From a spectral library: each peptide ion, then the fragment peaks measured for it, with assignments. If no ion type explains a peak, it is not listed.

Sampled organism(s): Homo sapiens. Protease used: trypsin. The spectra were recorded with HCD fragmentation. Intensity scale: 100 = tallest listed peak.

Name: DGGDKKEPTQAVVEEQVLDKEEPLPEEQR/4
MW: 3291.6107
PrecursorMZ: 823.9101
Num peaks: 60
230.08 5 b3
244.13 10 int DK
303.18 16 y2
329.66 24 y5^2
345.11 8 b4
357.18 5 int EQV
432.22 7 y3
434.73 10 y7^2
464.72 5 b9^2
528.76 6 b10^2
555.26 6 b11-H2O^2
555.76 13 b11-NH3^2
564.27 21 b11^2
601.29 6 b6
604.80 5 b12-H2O^2
605.29 11 b12-NH3^2
613.81 29 b12^2
627.82 9 y10^2
641.30 6 y5-NH3
658.32 91 y5
663.34 12 b13^2
727.87 7 b14^2
728.36 7 b14^2 M+1
730.33 13 b7
741.88 7 y12^2
766.05 6 b21^3
766.39 9 b21^3 M+1
771.40 9 y6
791.41 6 y13^2
792.38 9 b15^2
819.66 5 parent-NH3^4
819.91 5 parent-NH3^4 M+1
855.44 7 y14^2
856.42 15 b16^2
868.45 100 y7
905.93 8 b17^2
919.97 12 y15^2
928.44 6 b9
962.49 6 b18^2
975.49 6 y16-H2O^2
979.49 5 y8-H2O
984.48 29 y16^2
997.50 30 y8
1011.49 5 b19-NH3^2
1020.00 8 b19^2
1020.50 12 b19^2 M+1
1034.02 38 y17^2
1056.49 5 b10
1074.54 6 y18-H2O^2
1075.55 9 b20-NH3^2
1083.55 18 y18^2
1109.53 5 b11-H2O
1119.09 15 y19^2
1126.53 28 y9
1183.10 5 y20^2
1213.11 11 b22^2
1226.62 10 b12
1254.63 14 y10
1369.68 19 y11
1482.75 10 y12
Confidence in the match: confident

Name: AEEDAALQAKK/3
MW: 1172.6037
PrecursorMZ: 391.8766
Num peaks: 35
102.06 55 imm. E
129.10 70 y1-H2O
130.09 29 y1-NH3
147.11 53 y1
173.09 100 a2
201.09 50 b2
257.20 6 y2-H2O
258.11 4 int DAA
275.21 20 y2
294.20 4 y5^2
298.10 23 int EDA-H2O
313.19 6 int ALQ
316.11 4 int EDA
328.20 3 int QAK
329.71 12 y6^2
346.25 22 y3
365.24 23 y7^2
384.23 4 int AALQ
414.24 3 y8-NH3^2
422.75 18 y8^2
427.14 14 b4-H2O
456.29 15 y4-H2O
457.28 21 y4-NH3
474.30 32 y4
478.27 52 y9-H2O^2
487.27 18 y9^2
498.18 5 b5-H2O
516.19 4 b5
542.79 13 y10-H2O^2
543.29 19 y10-NH3^2
551.79 4 y10^2
587.39 49 y5
658.42 28 y6
729.46 19 y7
844.48 6 y8
Confidence in the match: confident

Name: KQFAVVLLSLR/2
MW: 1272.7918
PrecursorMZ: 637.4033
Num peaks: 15
120.08 11 imm. F
175.12 10 y1
239.15 40 b2-H2O
240.13 32 b2-NH3
257.16 15 b2
288.20 10 y2
347.17 11 int QFA
375.24 15 y3
488.32 10 y4
601.41 36 y5
700.48 50 y6
799.55 35 y7
870.58 40 y8
1017.65 100 y9
1145.70 47 y10
Confidence in the match: confident

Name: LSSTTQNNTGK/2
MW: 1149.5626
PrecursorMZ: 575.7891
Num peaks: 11
173.13 56 a2
183.11 20 b2-H2O
201.12 49 b2
204.13 16 y2
230.11 15 int TQ
533.27 24 y5
661.32 18 y6
762.37 77 y7
863.41 46 y8
950.44 100 y9
1037.47 58 y10
Confidence in the match: confident

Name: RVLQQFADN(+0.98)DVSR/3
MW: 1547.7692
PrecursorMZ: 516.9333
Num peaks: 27
101.07 19 imm. Q
112.09 7 imm. R-NH3
120.08 100 imm. F
157.11 6 y1-H2O
158.09 12 y1-NH3
175.12 46 y1
245.12 11 y2-NH3
249.16 14 b4^2
256.18 11 b2
262.15 11 y2
341.27 10 a3
346.09 5 int DN(+0.98)D
361.22 36 y3
369.26 31 b3
469.32 9 a4
476.25 35 y4
497.32 42 b4
573.26 5 y5-H2O
574.25 6 y5-NH3
591.27 41 y5
597.38 21 a5
625.38 53 b5
647.31 21 y11^2
706.30 26 y6
744.46 14 a6
772.45 9 b6
777.34 19 y7
Confidence in the match: probable

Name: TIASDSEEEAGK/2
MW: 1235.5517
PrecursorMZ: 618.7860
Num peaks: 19
102.06 2 imm. E
129.10 5 y1-H2O
131.08 1 int AS-CO
147.11 3 y1
159.08 2 int AS
185.13 1 int IA
187.14 100 a2
204.13 3 y2
215.14 32 b2
275.17 4 y3
286.18 5 b3
404.21 4 y4
533.26 3 y5
749.34 7 y7
864.36 7 y8
951.39 17 y9
1004.42 4 y10-H2O
1005.41 2 y10-NH3
1022.43 60 y10
Confidence in the match: confident